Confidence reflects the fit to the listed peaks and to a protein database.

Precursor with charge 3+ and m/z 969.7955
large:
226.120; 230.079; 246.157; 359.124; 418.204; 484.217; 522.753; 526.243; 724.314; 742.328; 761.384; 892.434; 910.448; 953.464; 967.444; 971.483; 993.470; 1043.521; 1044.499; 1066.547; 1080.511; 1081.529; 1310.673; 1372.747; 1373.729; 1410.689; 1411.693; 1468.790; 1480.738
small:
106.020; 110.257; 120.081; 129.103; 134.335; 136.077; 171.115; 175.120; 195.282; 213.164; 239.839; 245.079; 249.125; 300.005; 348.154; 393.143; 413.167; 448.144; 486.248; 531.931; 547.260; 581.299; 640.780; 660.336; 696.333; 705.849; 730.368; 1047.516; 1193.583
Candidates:
#1 M(ox)HQLSEPQIM(ox)SIASELSTMTIEGDAR (very strong)
Modified residues: oxidation on M1 and oxidation on M10 | Molecular formula: C119H199N33O45S3 | Precursor error: +6.4 ppm | Explained intensity: 32% | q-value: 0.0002 | Taxon: Saccharomyces cerevisiae | Neutral mass: 2906.365 Da
Ions assigned: 175.12 -> y1; 246.16 -> y2; 413.17 -> b3; 418.20 -> y4; 484.22 -> b8^2; 526.24 -> b4; 547.26 -> y5; 660.34 -> y6; 696.33 -> y13-H2O^2; 724.31 -> b6-H2O; 742.33 -> b6; 761.38 -> y7; 892.43 -> y8; 967.44 -> b8; 993.47 -> y9; 1080.51 -> b9; 1193.58 -> y11

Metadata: The sample was taken from Saccharomyces cerevisiae. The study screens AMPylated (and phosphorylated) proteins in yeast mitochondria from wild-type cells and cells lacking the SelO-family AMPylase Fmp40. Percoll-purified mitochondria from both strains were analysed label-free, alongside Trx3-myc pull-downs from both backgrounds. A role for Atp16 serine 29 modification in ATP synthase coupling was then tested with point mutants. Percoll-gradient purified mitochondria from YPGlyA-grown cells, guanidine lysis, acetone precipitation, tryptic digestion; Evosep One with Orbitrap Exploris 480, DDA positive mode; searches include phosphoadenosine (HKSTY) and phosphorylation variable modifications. The peptides result from digestion with trypsin. Fragmentation mode: HCD.